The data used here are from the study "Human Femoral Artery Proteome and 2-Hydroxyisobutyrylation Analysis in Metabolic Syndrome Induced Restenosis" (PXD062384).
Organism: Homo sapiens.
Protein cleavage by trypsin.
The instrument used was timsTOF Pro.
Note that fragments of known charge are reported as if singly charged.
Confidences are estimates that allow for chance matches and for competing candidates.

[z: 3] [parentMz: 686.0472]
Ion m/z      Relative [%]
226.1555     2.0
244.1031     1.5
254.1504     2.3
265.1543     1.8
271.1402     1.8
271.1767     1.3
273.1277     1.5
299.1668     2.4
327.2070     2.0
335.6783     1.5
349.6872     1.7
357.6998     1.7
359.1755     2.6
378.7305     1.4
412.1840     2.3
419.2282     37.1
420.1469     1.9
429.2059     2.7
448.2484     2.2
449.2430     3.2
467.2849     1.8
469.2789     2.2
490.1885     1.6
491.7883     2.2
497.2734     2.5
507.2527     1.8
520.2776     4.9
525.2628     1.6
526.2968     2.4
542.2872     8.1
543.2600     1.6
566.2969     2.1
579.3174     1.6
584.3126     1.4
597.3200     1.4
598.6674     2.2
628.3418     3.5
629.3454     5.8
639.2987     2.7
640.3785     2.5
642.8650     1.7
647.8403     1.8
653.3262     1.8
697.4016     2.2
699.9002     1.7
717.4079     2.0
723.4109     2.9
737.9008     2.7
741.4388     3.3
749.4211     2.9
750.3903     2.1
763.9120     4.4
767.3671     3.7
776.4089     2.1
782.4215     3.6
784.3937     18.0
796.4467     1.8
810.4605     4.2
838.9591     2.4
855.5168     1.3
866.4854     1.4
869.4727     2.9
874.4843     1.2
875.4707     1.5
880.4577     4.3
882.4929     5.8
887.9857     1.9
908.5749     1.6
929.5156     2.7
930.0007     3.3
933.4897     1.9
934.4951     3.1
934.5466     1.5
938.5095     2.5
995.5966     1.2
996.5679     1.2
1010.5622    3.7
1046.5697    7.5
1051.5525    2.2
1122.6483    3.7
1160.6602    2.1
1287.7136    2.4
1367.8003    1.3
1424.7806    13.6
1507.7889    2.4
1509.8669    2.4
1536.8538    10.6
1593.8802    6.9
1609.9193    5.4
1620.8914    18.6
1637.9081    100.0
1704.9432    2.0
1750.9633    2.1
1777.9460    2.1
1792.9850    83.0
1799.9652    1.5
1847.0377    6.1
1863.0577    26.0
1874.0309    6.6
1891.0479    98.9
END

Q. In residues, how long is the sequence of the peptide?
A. The peptide is 18 residues long.

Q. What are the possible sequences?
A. DKNALQNIILYHLTPGVF
Assignment confidence: 0.99

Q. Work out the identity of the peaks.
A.
- 254.1504: PGV internal
- 265.1543: y2
- 335.6783: b6++
- 412.1840: b4-NH3
- 419.2282: y4
- 429.2059: b4
- 449.2430: b8++
- 469.2789: LQNI internal
- 497.2734: b9-NH3++
- 520.2776: y5
- 525.2628: b5-NH3
- 542.2872: b5
- 653.3262: b6-NH3
- 749.4211: y13-NH3++
- 767.3671: b7-NH3
- 784.3937: b7
- 810.4605: b14-H2O++
- 880.4577: b8-NH3
- 887.9857: b16-NH3++
- 933.4897: y8
- 1010.5622: b9
- 1046.5697: y9
- 1536.8538: b13
- 1609.9193: y14-H2O
- 1620.8914: b14-NH3
- 1637.9081: b14
- 1863.0577: a17
- 1874.0309: b17-NH3
- 1891.0479: b17

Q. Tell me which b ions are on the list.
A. b4, b5, b6, b7, b8, b9, b13, b14 and b17.

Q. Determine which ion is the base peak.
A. The peak at m/z 1637.9081 is b14: the first 14 residues (DKNALQNIILYHLT), charge 1+.